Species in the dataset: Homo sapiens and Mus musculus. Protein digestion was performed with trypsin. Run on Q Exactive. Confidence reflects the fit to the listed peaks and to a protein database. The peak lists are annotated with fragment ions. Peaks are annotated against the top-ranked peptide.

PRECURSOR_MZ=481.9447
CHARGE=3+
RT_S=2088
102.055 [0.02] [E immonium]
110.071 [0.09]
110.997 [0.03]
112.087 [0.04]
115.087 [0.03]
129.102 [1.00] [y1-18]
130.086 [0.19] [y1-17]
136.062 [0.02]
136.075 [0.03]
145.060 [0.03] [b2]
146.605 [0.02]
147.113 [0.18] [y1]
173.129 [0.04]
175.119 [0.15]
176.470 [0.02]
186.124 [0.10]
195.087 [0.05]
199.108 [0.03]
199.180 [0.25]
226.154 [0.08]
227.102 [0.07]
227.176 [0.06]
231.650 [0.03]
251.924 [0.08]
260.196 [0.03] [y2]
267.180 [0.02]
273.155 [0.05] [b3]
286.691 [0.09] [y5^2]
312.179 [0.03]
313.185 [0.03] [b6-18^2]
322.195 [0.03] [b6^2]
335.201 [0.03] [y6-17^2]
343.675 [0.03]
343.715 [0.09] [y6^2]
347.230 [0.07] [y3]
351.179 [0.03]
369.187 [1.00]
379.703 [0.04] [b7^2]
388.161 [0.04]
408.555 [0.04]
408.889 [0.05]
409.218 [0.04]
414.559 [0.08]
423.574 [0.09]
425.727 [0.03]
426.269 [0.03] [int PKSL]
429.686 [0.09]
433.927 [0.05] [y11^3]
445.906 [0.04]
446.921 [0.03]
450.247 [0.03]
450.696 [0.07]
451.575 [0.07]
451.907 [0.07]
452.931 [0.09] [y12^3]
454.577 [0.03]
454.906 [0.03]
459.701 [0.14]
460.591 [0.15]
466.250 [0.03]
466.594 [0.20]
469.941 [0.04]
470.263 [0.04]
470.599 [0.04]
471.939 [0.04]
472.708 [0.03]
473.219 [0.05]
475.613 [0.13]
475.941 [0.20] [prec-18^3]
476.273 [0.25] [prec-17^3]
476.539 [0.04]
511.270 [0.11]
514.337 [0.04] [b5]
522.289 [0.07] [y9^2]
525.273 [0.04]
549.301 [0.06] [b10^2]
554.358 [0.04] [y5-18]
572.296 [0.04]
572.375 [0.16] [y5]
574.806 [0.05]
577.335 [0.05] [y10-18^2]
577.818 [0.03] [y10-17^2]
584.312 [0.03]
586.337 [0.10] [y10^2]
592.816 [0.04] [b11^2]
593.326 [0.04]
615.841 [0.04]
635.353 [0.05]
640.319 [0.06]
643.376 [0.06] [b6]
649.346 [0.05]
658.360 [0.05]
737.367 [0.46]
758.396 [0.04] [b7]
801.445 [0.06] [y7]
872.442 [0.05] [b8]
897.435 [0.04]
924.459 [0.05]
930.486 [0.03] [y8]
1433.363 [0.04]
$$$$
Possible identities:
1) SGKKLEDNPKSLK [0.99]
Modifications: none
Molecular formula: C62H110N18O21
Calculated monoisotopic mass: 1442.8093 Da
Precursor error: +2.1 ppm
Explained intensity: 39%
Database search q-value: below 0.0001
Order not fixed by the main ion series: P9-K10